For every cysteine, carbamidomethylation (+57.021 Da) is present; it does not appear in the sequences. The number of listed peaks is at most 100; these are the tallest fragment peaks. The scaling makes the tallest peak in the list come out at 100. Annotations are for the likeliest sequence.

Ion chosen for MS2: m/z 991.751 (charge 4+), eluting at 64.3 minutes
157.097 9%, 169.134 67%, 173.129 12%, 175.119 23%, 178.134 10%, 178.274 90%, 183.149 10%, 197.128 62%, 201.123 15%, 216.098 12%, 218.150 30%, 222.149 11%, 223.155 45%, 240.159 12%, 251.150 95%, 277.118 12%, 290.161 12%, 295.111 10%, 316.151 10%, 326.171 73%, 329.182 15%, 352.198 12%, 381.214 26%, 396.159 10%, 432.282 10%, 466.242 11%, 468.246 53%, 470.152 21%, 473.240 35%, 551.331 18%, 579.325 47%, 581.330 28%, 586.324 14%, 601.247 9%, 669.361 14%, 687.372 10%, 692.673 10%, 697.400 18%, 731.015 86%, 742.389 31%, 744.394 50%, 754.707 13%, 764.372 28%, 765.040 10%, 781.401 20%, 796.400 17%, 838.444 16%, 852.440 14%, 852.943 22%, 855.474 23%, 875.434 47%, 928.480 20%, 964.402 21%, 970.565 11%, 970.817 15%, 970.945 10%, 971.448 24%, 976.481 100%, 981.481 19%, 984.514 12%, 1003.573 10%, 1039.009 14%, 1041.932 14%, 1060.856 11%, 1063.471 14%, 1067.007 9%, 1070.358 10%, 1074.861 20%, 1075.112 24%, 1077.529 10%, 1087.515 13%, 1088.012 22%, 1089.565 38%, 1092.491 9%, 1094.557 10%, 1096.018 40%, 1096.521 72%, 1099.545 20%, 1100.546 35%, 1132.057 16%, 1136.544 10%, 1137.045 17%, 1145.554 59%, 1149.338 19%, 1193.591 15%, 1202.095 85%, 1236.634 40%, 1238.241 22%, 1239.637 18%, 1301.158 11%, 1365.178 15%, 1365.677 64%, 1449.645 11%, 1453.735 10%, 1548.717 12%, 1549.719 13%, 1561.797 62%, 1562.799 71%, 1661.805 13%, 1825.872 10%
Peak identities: none made
Proposed sequence: unassigned

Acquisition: The biological material was derived from Saccharomyces cerevisiae. Sample conditions: run type: fraction series; material: purified MCM2-7 double hexamer-Sld3/Sld7 protein complex; treatment: BS3 crosslinking; dose: 5 mM BS3; extract: tryptic peptides, size exclusion enriched crosslinked peptides; fraction: SEC fraction 5. Proteins were cut into peptides with trypsin. Instrument of acquisition: Orbitrap Fusion Lumos.